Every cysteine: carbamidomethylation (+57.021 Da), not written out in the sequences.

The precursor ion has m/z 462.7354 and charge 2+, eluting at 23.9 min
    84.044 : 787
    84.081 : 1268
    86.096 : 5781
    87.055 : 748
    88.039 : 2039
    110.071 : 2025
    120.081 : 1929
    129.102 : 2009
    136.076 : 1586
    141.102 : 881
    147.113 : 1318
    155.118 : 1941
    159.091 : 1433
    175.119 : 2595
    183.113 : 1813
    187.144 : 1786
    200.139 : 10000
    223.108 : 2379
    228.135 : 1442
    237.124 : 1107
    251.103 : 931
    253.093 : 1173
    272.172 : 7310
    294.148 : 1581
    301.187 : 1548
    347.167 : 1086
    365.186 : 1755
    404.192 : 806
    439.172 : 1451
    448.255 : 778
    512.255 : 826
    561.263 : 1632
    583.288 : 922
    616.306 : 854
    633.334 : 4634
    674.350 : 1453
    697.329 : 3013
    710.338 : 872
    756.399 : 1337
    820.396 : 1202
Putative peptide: NINAFAM(ox)K (prob. 99%)
Calculated monoisotopic mass: 923.4535 Da
Mass error: +3.0 ppm
Share of listed intensity explained: 50%
Protein match: Nucleolar protein 56 (TGME49_247470, A0A125YGZ7)
Residues: 197-204
Taxon: Toxoplasma gondii
Observed mass: 923.456 Da
Order taken from the database: N1-I2
Fragment annotation:
| m/z | ion |
|---|---|
| 84.08 | immonium K-NH3 |
| 86.10 | immonium L/I |
| 87.06 | a1 |
| 120.08 | immonium F |
| 129.10 | y1-H2O |
| 147.11 | y1 |
| 200.14 | a2 |
| 228.14 | b2 |
| 294.15 | y2 |
| 301.19 | y3-CH4SO |
| 365.19 | y3 |
| 404.19 | internal NAFA |
| 448.26 | y4-CH4SO |
| 512.26 | y4 |
| 583.29 | y5 |
| 633.33 | y6-CH4SO |
| 697.33 | y6 |

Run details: The biological material was derived from Toxoplasma gondii ME49. Experimental condition: strain: ME49; extract: in-gel tryptic digest. The proteins underwent trypsin digestion. The experiment used Orbitrap Eclipse as its mass spectrometer.